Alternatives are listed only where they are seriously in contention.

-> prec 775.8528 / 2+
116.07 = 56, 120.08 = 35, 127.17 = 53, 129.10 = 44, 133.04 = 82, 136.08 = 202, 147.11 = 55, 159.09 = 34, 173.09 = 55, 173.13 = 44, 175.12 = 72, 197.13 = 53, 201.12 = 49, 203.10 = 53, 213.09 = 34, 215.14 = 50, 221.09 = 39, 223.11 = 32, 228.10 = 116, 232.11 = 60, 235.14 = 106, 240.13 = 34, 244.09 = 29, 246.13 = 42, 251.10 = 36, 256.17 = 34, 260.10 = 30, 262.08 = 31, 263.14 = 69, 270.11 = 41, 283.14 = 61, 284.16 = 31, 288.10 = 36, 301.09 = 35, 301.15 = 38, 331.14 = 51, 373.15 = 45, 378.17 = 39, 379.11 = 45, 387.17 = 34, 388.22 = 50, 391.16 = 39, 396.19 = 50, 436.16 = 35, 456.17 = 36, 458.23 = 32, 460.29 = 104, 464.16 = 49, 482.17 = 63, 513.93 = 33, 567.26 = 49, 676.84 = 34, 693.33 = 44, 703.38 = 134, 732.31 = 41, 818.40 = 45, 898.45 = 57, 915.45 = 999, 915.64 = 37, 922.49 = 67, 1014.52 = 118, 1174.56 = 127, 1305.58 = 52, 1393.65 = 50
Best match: ASSMC[+57.0215]VPDQDTAIR [very strong]
Modifications: carbamidomethylation on C5
Error: +2.9 ppm
Share of listed intensity explained: 50%
Bond coverage: 8 of 13
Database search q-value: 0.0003
Neutral mass: 1549.691 Da
Marked peaks: 133.04 C(cam) immonium, 173.09 internal TA, 175.12 y1, 197.13 internal VP, 213.09 internal PD, 228.10 b3-18, 232.11 internal C[+57.0215]V-28, 244.09 internal DQ, 260.10 internal C[+57.0215]V, 379.11 internal SMC[+57.0215], 456.17 internal PDQD, 458.23 y8^2+, 460.29 y4, 703.38 y6, 818.40 y7, 915.45 y8, 1014.52 y9, 1174.56 y10, 1305.58 y11

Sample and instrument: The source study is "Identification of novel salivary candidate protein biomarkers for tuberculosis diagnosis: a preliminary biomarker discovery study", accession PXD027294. The sample is from Homo sapiens. Salivary proteins methanol/chloroform precipitated, FASP trypsin digestion, C18 desalting; nanoLC C18 (60 min 6-40% acetonitrile gradient) on Q Exactive Orbitrap, top-10 data-dependent acquisition, positive mode. Protease for the digest: trypsin. Setup: Q Exactive, HCD.